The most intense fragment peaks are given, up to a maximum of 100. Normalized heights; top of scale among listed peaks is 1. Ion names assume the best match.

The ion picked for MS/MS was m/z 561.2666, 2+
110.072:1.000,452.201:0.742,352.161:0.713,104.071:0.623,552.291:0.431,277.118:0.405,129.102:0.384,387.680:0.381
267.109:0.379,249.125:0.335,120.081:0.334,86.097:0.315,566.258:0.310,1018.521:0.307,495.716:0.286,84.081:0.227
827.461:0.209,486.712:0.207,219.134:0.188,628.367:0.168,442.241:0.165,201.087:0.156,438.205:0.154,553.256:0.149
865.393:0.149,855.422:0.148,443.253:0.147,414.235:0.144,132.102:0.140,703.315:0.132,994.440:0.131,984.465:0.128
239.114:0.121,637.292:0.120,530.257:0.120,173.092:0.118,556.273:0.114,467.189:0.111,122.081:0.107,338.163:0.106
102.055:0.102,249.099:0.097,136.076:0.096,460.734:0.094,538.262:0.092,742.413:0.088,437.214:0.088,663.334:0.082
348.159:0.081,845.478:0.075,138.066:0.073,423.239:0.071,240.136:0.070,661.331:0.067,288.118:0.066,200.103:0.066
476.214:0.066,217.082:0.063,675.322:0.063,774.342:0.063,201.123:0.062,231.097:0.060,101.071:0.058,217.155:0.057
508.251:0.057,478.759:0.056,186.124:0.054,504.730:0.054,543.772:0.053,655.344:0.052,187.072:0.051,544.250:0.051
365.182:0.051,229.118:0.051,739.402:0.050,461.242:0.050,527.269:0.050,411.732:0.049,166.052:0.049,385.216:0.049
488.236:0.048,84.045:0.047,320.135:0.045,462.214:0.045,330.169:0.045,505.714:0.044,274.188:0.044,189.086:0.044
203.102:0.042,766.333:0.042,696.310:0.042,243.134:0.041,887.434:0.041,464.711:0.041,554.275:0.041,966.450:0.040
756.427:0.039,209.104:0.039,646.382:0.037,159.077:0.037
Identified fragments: 132.10 = y1, 219.13 = y2, 556.27 = y5, 655.34 = y6, 855.42 = y8, 984.47 = y9, 267.11 = b2, 467.19 = b4, 566.26 = b5, 703.32 = b6, 352.16 = b6 2+, 387.68 = b7 2+, 452.20 = b8 2+, 495.72 = b9 2+, 201.12 = y2-H2O, 330.17 = y3-H2O, 538.26 = y5-H2O, 966.45 = y9-H2O, 249.10 = b2-H2O, 320.14 = b3-H2O, 486.71 = b9-H2O 2+, 239.11 = a2, 675.32 = a6, 173.09 = internal EA-CO, 189.09 = internal ES-CO, 201.09 = internal EA, 209.10 = internal HA, 217.08 = internal ES, 229.12 = internal EV, 288.12 = internal AES, 437.21 = internal AEVH, 84.05 = imm E-H2O, 86.10 = imm L/I, 102.06 = imm E, 110.07 = imm H
Best candidate: HEAEVHAESL [near certain, 99%]
PTMs: none; Formula: C47H72N14O18; Precursor error: +3.3 ppm; Cleavages seen: 8 of 9; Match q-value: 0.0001; Stretches of unproven order: A3-E4

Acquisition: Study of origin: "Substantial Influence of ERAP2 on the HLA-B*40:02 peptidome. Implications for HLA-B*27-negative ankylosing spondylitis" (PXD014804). Sample species: Homo sapiens. Sample details: strain: HMy2.C1R transfected with HLA-B*40:02; material: B lymphoblastoid cells; extract: HLA class I-bound peptides (W6/32 immunoaffinity, acid elution). The peptides were analyzed without enzymatic digestion. Instrument: Q Exactive; fragmentation: HCD.